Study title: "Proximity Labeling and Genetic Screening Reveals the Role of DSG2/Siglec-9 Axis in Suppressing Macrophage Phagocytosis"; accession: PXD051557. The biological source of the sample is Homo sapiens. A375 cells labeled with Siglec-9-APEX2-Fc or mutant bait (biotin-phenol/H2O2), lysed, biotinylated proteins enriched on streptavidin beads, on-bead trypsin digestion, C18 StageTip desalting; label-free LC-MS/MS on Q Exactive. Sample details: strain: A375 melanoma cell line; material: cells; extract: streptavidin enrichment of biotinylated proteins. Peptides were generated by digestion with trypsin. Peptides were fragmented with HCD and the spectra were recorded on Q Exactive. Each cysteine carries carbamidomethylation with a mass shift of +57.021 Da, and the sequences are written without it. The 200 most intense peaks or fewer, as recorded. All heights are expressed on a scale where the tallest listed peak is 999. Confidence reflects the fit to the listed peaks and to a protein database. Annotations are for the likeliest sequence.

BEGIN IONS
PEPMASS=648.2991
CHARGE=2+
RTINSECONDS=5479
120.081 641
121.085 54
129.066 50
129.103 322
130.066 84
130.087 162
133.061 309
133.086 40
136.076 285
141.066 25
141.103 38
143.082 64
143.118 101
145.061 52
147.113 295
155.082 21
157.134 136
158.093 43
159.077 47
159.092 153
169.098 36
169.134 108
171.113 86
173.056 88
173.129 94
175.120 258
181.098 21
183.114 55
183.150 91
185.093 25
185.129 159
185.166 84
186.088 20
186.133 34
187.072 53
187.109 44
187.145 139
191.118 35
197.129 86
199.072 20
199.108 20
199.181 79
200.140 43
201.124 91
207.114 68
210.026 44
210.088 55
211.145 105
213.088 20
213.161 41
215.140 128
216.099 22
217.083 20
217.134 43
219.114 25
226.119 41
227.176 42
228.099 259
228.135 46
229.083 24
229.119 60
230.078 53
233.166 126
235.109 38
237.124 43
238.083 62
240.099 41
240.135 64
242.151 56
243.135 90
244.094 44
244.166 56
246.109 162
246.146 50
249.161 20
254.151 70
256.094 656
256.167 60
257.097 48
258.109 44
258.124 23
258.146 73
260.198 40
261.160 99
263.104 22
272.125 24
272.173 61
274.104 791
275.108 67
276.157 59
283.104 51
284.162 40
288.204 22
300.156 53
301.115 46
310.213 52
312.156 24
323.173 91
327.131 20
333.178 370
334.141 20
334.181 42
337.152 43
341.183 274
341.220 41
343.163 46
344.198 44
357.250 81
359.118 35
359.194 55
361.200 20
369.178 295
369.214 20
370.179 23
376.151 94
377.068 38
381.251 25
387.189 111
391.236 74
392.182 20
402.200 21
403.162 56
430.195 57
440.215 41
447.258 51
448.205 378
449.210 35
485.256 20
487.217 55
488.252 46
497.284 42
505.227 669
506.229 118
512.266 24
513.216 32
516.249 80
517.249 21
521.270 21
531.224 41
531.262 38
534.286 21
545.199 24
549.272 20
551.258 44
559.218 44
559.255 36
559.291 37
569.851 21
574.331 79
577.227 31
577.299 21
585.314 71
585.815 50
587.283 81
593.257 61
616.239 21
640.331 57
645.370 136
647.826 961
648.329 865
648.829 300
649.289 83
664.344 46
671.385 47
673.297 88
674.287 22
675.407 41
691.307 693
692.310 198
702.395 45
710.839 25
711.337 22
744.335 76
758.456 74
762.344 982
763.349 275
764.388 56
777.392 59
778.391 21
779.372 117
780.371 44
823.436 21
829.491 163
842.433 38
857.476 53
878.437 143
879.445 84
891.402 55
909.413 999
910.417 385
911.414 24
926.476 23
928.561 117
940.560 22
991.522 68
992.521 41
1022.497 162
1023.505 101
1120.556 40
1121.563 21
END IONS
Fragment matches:
ion	m/z
y1	147.113
y2	276.157
y3	333.178
y4	448.205
y5	505.227
y6	691.307
y7	762.344
y8	909.413
y9	1022.497
b2	173.056
b3	274.104
b4	387.189
y1-H2O	129.103
y1-NH3	130.087
y2-H2O	258.146
y4-H2O	430.195
y5-H2O	487.217
y6-H2O	673.297
y6-NH3	674.287
y6-H2O²⁺	337.152
y7-H2O	744.335
y8-H2O	891.402
b3-H2O	256.094
b4-H2O	369.178
b5-H2O	516.249
b6-H2O	587.283
a2	145.061
a3	246.109
a4	359.194
internal GT-H2O	141.066
internal GT	159.077
internal GE	187.072
internal TL-CO	187.145
internal FA-CO	191.118
internal TL-H2O	197.129
internal TL	215.140
internal FA	219.114
internal GN[Deamidated]G	230.078
internal LF-CO	233.166
internal AW	258.124
internal LF	261.160
internal GN[Deamidated]GE	359.118
immonium F	120.081
immonium W	159.092
immonium F iso1	121.085
b3-H2O iso1	257.097
b3 iso1	275.108
y3 iso1	334.181
b4-H2O iso1	370.179
y4 iso1	449.210
y5 iso1	506.229
b5-H2O iso1	517.249
y6 iso1	692.310
y7 iso1	763.349
y8 iso1	910.417
y8 iso2	911.414
y9 iso1	1023.505
Suggested sequence: DGTLFAWGN[Deamidated]GEK
Confidence: confident
Theoretical neutral mass: 1294.5830 Da | Precursor mass error: +0.5 ppm | Intensity explained: 51% | Bonds covered: 10 of 11 | Protein: Eukaryotic translation initiation factor 2A (EIF2A, Q9BY44) | Location: 47-58 | Observed mass: 1294.584 Da | Residues the ladder does not order: D1-G2